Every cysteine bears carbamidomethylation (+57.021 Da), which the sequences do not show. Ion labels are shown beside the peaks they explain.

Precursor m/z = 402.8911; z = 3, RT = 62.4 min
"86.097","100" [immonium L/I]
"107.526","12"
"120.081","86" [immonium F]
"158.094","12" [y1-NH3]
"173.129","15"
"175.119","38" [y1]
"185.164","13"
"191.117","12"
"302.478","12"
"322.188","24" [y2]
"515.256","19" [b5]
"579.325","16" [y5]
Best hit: SVRDGLGSLFR
Confidence in the match: 0.90
PTMs: none
Formula: C52H87N17O16
Matched intensity: 82%
Cleavages seen: 4 of 10
Precursor neutral mass: 1205.651 Da
Residues the ladder does not order: S1-G5, G7-L9

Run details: Sample source (organism): Microbacterium sp. LEw-1055. Conditions of this sample: strain: Viu22. enzyme=trypsin. Acquisition was done on Q Exactive HF.